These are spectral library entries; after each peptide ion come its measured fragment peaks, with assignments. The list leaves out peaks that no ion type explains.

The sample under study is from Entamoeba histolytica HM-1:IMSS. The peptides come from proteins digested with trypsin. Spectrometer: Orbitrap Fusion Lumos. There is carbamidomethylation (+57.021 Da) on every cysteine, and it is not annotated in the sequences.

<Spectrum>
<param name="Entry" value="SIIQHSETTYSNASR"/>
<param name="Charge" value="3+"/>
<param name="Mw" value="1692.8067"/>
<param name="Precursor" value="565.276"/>
<mz_array>158.09 173.13 175.12 201.12 225.10 242.15 245.12 251.10 262.15 266.12 333.19 336.13 354.14 379.21 430.21 447.23 466.24 490.25 517.24 534.26 551.33 579.33 617.78 626.78 666.36 681.80 697.33 738.35 747.35 747.85 777.39 795.40 798.37 878.43 896.45 899.43 979.49 997.49 1028.46 1097.48 1115.49 1252.56</mz_array>
<intensity_array>21 999 97 235 56 55 22 28 48 35 78 26 27 89 26 162 23 22 25 605 25 39 96 200 34 74 362 27 53 55 36 58 133 59 43 116 86 23 74 35 202 73</intensity_array>
<assignment>"y1-NH3" "a2" "y1" "b2" "HS internal" "IQ internal" "y2-NH3" "YS internal" "y2" "QH internal" "y3" "HSE-H2O internal" "HSE internal" "IQH internal" "y4-NH3" "y4" "IQHS internal" "b9-H2O++" "y5-NH3" "y5" "a5" "b5" "y11-H2O++" "y11++" "b6" "y12-H2O++" "y6" "y13-H2O++" "y13++" "y13++ isotope" "b7-H2O" "b7" "y7" "b8-H2O" "b8" "y8" "b9-H2O" "b9" "y9" "y10-H2O" "y10" "y11"</assignment>
</Spectrum>
Confidence: confident

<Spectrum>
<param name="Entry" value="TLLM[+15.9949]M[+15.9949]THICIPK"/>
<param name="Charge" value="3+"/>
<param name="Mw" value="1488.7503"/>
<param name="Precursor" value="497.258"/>
<mz_array>187.14 197.13 215.14 226.16 244.17 508.26 517.28 524.26 549.78 581.78 606.32 630.36 638.32 767.42</mz_array>
<intensity_array>999 80 248 98 474 43 60 38 107 78 132 51 102 38</intensity_array>
<assignment>"a2" "b2-H2O" "b2" "y2-H2O" "y2" "y8++" "y4" "HICI internal" "y9-CH4SO++" "y9++" "y10-CH4SO++" "y5" "y10++" "y6"</assignment>
</Spectrum>
Confidence: confident

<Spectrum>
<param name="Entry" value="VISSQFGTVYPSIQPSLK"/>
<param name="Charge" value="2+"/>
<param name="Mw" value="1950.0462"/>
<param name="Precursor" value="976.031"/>
<mz_array>173.13 185.16 201.12 213.16 216.10 226.12 260.20 280.17 285.12 298.18 300.19 303.13 347.23 369.21 426.23 426.27 444.28 450.20 497.27 515.28 554.33 555.31 572.34 662.35 685.42 772.45 802.41 852.48 869.51 901.48 1032.57 1131.64 1232.69 1272.70 1289.71 1436.78 1738.89</mz_array>
<intensity_array>49 327 104 316 125 42 56 60 84 56 52 169 78 60 204 52 810 83 62 75 89 175 120 59 43 43 90 57 999 42 730 175 136 53 475 256 58</intensity_array>
<assignment>"IS-CO internal" "a2" "IS internal" "b2" "SQ internal" "QP internal" "y2" "PSI-H2O internal" "SSQ-H2O internal" "PSI internal" "b3" "SSQ internal" "y3" "b4-H2O" "PSIQ internal" "y4-H2O" "y4" "SSQF internal" "b5-H2O" "b5" "y5-H2O" "y5-NH3" "y5" "b6" "y6" "y7" "b8-H2O" "y8-NH3" "y8" "b9-H2O" "y9" "y10" "y11" "y12-NH3" "y12" "y13" "y16"</assignment>
</Spectrum>
Confidence: confident